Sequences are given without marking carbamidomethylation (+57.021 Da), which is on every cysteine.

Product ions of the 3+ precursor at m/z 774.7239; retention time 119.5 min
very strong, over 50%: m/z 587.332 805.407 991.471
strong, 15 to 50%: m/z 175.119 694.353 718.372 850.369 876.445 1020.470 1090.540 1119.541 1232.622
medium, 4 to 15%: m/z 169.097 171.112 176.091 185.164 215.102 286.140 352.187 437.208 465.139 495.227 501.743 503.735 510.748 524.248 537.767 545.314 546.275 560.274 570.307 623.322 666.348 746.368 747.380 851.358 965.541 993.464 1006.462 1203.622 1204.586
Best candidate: GISN[Deamidated]LHAPNDVIVDASMPAMIR (0.90)
Modifications: deamidation on N4 | Chemical formula: C99H164N28O32S2 | Mass error: -0.4 ppm | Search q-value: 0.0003 | Protein: Isocitrate dehydrogenase [NADP] (icdA, Q1LGX5) | Residues: 339-360 | Stretches of unproven order: G1-I2, S3-H6, P8-D10, P18-I21
Ion assignments: 175.119 [y_1]; 587.332 [y_5]; 718.372 [y_6]; 805.407 [y_7]; 876.445 [y_8]; 991.471 [y_9]; 1090.540 [y_10]; 1203.622 [y_11]; 171.112 [b_2]; 623.322 [b_6]; 694.353 [b_7]; 1020.470 [b_10]; 510.748 [b_10^2+]; 1119.541 [b_11]; 560.274 [b_11^2+]; 1232.622 [b_12]; 666.348 [b_13^2+]; 570.307 [y_5-17]; 501.743 [b_10-18^2+]; 169.097 [int AP]; 215.102 [int DV]; 286.140 [int VDA]

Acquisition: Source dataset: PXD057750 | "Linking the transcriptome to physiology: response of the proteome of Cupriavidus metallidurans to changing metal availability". Taxon: Cupriavidus metallidurans CH34. Sample conditions: medium: Tris-buffered mineral salt medium with sodium gluconate. Proteins were cut into peptides with trypsin. Setup: Orbitrap Exploris 480, HCD.